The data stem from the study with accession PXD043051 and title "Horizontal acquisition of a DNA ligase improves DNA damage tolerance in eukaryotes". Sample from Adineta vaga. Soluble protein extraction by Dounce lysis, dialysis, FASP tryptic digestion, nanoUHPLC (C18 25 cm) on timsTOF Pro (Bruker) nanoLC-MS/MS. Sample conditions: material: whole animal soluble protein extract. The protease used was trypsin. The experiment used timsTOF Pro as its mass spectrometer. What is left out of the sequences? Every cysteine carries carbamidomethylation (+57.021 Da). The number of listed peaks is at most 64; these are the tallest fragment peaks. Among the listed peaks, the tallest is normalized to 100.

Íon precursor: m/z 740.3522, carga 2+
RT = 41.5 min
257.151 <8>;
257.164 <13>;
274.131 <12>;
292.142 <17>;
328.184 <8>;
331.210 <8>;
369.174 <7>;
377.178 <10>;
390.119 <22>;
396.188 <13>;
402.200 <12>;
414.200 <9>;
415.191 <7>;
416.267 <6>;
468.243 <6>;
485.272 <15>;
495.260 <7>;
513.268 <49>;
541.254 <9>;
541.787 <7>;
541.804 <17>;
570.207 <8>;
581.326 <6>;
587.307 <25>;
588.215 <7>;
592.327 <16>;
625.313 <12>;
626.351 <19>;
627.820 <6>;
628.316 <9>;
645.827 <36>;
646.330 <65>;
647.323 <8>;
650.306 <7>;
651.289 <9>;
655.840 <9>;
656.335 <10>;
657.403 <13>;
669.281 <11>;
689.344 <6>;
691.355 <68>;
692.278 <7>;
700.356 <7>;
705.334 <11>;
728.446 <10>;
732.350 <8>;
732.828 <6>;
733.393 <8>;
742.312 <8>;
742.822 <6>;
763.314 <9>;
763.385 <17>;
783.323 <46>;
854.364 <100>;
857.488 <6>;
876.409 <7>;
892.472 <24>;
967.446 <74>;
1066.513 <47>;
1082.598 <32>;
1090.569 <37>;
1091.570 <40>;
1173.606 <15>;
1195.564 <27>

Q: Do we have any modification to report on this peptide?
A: Negative.

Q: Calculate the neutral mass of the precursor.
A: That works out to 1478.690 Da: (m/z − 1.00728) × 2.

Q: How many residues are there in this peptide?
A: 14 residues in total.

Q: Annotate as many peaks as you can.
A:
- 377.178: y3
- 669.281: y5
- 783.323: y6
- 854.364: y7
- 967.446: y8
- 1066.513: y9
- 1195.564: y10
- 414.200: b5
- 513.268: b6
- 626.351: b7
- 396.188: b5-H2O
- 495.260: b6-H2O
- 485.272: a6
- 328.184: int. VEV

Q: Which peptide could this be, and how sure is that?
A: AGGVEVIANEYSDR
Conf.: 0.90